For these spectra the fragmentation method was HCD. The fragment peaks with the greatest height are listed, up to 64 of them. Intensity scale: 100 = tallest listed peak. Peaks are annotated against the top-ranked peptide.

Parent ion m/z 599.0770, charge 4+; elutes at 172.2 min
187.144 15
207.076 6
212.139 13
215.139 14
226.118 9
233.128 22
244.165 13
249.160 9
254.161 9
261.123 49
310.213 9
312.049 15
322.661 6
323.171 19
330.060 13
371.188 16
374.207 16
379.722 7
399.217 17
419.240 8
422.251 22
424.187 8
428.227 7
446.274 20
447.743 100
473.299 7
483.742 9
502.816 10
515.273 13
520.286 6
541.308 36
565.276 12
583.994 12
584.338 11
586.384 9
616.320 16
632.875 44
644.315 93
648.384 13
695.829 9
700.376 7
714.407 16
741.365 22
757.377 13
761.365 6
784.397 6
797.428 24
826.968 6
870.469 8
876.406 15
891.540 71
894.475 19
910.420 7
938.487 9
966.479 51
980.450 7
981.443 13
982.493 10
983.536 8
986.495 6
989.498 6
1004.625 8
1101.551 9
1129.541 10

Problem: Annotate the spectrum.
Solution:
- 244.17: y(2) +PK
- 891.54: y(8)
- 446.27: y(8)^2+
- 1004.63: y(9) +I
- 502.82: y(9)^2+
- 632.88: y(11)^2+ +PY
- 422.25: y(11)^3+
- 714.41: y(12)^2+ +Y
- 826.97: y(14)^2+ +PQ
- 583.99: y(15)^3+ +P
- 254.16: b(2) +RP
- 515.27: b(4) +NF
- 644.32: b(5) +E
- 322.66: b(5)^2+
- 741.37: b(6) +P
- 371.19: b(6)^2+
- 966.48: b(8) +PQ
- 483.74: b(8)^2+
- 1129.54: b(9) +Y
- 565.28: b(9)^2+
- 616.32: a(5)
- 938.49: a(8)
- 1101.55: a(9)
- 187.14: internal-IT-CO
- 215.14: internal-IT
- 226.12: internal-PQ
- 233.13: internal-YP-CO
- 261.12: internal-YP
- 323.17: internal-PPQ
- 374.21: internal-PYI
- 419.24: internal-IPAH
- 424.19: internal-YPY
- 520.29: internal-PAHIT
- 648.38: internal-PAHITK

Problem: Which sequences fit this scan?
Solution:
1) RPNFEPPQYPYIPAHITKPK, 0.99